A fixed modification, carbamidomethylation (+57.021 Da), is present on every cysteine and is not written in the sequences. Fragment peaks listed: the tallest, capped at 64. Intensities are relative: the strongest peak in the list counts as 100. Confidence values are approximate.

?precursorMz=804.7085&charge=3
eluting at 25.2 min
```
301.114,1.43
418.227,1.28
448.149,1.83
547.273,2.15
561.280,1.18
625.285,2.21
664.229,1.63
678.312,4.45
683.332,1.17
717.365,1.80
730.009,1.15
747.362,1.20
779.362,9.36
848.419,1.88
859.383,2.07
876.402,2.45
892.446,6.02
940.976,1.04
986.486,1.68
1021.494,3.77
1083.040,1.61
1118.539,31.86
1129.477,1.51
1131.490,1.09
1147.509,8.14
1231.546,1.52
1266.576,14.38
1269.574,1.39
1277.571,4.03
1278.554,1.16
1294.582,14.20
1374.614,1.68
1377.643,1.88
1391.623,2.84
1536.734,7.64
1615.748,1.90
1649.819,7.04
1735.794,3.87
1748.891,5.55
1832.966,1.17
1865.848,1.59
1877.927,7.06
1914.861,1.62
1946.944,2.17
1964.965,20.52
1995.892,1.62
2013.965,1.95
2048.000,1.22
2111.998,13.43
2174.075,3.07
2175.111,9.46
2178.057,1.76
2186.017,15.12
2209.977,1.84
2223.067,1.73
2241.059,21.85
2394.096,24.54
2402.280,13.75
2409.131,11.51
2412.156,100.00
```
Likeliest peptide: GNEM[Oxidation]SEVLRDFPELTMEVDGK
Confidence in the match: very strong
Modified residues: oxidation on M4; Chemical formula: C101H162N26O38S2; Matched intensity: 47%; Bond coverage: 15 of 20; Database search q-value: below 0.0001; Measured neutral mass: 2411.104 Da; Order not fixed by the main ion series: G1-N2, R9-D10, V18-K21
Peaks accounted for: {"418.227": "y(4)", "547.273": "y(5)", "678.312": "y(6)", "779.362": "y(7)", "892.446": "y(8)", "1021.494": "y(9)", "1118.539": "y(10)", "1536.734": "y(13)", "1649.819": "y(14)", "1748.891": "y(15)", "1877.927": "y(16)", "1964.965": "y(17)", "2111.998": "y(18)", "2241.059": "y(19)", "301.114": "b(3)", "448.149": "b(4)", "664.229": "b(6)", "1147.509": "b(10)", "1294.582": "b(11)", "1391.623": "b(12)", "1865.848": "b(16)", "1946.944": "y(17)-18", "2048.000": "y(18)-64", "1374.614": "b(12)-17", "1615.748": "b(14)-18", "859.383": "b(15)-17^2+", "1266.576": "a(11)"}

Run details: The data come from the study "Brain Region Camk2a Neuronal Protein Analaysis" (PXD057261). Taxon: Mus musculus. Conditions of this sample: extract: BONCAT-labelled protein enrichment (DBCO beads). Enzymatic digestion was performed using trypsin. Instrument = timsTOF Pro.